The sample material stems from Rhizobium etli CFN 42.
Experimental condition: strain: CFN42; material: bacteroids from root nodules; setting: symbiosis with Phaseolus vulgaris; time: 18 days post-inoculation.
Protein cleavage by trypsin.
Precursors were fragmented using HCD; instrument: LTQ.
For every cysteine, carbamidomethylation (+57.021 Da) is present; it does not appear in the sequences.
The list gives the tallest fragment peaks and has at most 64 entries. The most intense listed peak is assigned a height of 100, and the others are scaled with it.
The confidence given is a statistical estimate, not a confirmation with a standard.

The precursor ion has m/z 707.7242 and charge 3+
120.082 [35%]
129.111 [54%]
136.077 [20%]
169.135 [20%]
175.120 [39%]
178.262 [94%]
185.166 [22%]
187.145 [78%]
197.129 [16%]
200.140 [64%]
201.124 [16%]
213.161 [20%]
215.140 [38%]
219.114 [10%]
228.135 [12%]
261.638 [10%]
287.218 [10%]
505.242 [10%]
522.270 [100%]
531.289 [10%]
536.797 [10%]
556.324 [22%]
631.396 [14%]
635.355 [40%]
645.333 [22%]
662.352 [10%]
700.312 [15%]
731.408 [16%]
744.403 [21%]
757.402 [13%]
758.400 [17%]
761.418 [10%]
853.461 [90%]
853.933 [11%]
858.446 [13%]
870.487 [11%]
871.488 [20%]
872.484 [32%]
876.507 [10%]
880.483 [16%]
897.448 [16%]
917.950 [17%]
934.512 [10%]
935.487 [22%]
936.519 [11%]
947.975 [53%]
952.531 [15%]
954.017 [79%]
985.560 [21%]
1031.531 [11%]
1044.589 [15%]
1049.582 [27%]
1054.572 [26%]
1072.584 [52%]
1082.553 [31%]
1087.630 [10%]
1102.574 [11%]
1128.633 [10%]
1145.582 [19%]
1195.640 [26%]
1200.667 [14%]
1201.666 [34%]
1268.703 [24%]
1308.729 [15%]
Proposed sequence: TLFLRPEQSPVFALPYSR (almost certain)
Modifications: none | Elemental formula: C100H153N25O26 | Monoisotopic mass: 2120.1419 Da | Intensity explained: 48% | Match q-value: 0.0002 | Neutral mass: 2120.151 Da | Order not shown by the fragments: T1-L2, L4-R5, P6-Q8, F12-A13, P15-S17
Assigned peaks: 120.082 (imm F); 136.077 (imm Y); 175.120 (y1); 187.145 (a2); 197.129 (b2-H2O); 215.140 (b2); 219.114 (int. FA); 261.638 (y4++); 505.242 (y4-NH3); 522.270 (y4); 536.797 (b9++); 631.396 (b5); 635.355 (y5); 853.461 (y7); 880.483 (y15++); 934.512 (y8-H2O); 952.531 (y8); 954.017 (y16++); 985.560 (b8); 1044.589 (a9); 1049.582 (y9); 1054.572 (b9-H2O); 1072.584 (b9); 1268.703 (b11)